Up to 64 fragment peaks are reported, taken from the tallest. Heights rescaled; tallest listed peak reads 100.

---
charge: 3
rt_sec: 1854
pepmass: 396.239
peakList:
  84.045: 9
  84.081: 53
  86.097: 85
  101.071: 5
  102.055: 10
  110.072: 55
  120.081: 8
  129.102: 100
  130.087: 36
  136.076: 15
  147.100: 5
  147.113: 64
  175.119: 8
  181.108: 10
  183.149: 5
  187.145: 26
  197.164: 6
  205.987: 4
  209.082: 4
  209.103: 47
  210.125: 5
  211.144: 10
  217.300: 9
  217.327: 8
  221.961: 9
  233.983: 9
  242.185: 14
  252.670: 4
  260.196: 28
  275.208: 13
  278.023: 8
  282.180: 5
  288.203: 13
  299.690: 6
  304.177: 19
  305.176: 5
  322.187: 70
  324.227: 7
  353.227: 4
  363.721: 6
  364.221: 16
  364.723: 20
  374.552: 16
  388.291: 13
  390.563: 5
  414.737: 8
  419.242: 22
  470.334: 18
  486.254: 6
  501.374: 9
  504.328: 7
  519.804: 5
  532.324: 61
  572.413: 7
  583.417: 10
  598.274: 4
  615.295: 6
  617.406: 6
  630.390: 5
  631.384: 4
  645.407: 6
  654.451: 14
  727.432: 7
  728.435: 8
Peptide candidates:
  KLDEEALLKK, 0.99
Chemical formula: C53H95N13O17 | Calculated monoisotopic mass: 1185.6969 Da | Share of listed intensity explained: 40% | Bond coverage: 7 of 9 | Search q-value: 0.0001 | Source protein: U4/U6.U5 tri-snRNP-associated protein 1 (Sart1, Q9Z315) | Position in protein: 755-764 | Precursor neutral mass: 1185.695 Da | Order not fixed by the main ion series: K1-L2, D3-E4
Peaks accounted for: y1 147.113; y2 275.208; y3 388.291; y4 501.374; y5 572.413; b2 242.185; b4 486.254; b5 615.295; y1-H2O 129.102; y1-NH3 130.087; b5-NH3 598.274; p-NH3^3+ 390.563; immonium E-H2O 84.045; immonium K-NH3 84.081; immonium L/I 86.097; immonium E 102.055

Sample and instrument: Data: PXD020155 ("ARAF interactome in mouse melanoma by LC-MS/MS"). Source organism: Mus musculus. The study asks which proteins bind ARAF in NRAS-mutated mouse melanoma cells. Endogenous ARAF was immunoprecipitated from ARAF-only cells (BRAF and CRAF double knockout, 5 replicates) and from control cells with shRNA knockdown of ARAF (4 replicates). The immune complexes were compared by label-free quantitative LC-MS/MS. Sample details: strain: NRAS-mutated mouse melanoma cells; material: cultured melanoma cells; medium: HAM F-12 with 10% fetal bovine serum; extract: anti-ARAF immunoprecipitation, on-bead tryptic digest. Digestion was done with trypsin. Tandem mass spectra were obtained on Q Exactive HF-X by means of HCD fragmentation.